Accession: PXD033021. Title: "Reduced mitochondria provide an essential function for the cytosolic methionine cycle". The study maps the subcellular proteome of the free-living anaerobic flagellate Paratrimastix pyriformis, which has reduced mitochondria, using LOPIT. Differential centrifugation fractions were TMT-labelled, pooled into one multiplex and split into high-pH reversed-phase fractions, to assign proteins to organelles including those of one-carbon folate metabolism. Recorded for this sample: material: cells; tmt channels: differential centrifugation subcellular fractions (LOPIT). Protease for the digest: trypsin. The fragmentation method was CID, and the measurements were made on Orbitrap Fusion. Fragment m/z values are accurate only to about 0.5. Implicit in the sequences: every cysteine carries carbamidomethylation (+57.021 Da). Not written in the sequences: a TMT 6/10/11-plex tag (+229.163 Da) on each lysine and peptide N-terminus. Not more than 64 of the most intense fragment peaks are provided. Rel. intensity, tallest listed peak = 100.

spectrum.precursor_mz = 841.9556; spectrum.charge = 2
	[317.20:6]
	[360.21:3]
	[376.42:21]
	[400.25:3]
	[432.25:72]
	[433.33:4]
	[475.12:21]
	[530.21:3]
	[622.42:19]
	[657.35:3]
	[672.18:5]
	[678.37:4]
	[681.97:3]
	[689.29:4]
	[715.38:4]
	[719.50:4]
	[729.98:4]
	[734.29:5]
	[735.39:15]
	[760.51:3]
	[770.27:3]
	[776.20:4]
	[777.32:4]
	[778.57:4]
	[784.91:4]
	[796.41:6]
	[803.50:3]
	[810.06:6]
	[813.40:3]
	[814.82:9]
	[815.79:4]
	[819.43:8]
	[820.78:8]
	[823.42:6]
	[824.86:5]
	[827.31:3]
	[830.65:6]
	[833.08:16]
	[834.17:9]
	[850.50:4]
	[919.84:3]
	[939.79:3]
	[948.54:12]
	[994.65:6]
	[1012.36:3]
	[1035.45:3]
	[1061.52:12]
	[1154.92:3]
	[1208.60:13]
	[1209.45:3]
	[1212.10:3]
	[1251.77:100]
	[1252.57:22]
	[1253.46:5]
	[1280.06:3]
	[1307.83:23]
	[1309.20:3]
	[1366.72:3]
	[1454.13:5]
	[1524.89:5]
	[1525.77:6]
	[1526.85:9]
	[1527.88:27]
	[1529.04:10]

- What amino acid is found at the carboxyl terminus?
  Lysine (K)

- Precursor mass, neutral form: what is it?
  1681.897 Da, found by subtracting 1.00728 from the m/z and multiplying the difference by 2.

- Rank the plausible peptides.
  SDPCCVLFVK [0.99]

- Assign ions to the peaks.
  317.20 [b1] | 376.42 [y1] | 432.25 [b2] | 433.33 [b2 M+1] | 475.12 [y2] | 622.42 [y3] | 689.29 [b4] | 735.39 [y4] | 833.08 [precursor-H2O^2] | 948.54 [b6] | 994.65 [y6] | 1061.52 [b7] | 1208.60 [b8] | 1209.45 [b8 M+1] | 1251.77 [y8] | 1252.57 [y8 M+1] | 1307.83 [b9] | 1366.72 [y9]

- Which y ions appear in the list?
  y1, y2, y3, y4, y6, y8 and y9.